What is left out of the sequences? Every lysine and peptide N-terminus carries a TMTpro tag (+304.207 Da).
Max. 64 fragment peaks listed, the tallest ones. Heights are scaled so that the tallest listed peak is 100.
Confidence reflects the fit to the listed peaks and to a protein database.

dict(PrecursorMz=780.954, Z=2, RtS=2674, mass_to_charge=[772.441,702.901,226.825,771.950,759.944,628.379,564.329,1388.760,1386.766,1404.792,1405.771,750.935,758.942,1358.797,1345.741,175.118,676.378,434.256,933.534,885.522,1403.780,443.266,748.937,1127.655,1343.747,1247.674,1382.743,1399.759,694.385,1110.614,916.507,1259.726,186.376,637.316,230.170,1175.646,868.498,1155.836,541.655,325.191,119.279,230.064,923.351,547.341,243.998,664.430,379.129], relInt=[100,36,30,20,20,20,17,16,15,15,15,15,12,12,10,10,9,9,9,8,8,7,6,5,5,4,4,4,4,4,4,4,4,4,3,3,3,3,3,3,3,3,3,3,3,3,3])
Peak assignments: 175.118 -> y1 | 628.379 -> y6 | 885.522 -> y8 | 443.266 -> y8^2+ | 1127.655 -> y10 | 564.329 -> y10^2+ | 434.256 -> b1 | 547.341 -> b2 | 676.378 -> b3 | 933.534 -> b5 | 1386.766 -> b10 | 868.498 -> y8-NH3 | 1110.614 -> y10-NH3 | 916.507 -> b5-NH3 | 1358.797 -> a10 | 771.950 -> precursor-H2O^2+ | 772.441 -> precursor-NH3^2+
Best candidate: EIETRPGSIVR (confidence 95%)
Intensity explained: 51%
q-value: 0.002
Observed mass: 1559.893 Da
Residues the ladder does not order: T4-R5, P6-V10

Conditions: The proteins had been digested by trypsin. MS/MS acquired on Orbitrap Fusion Lumos.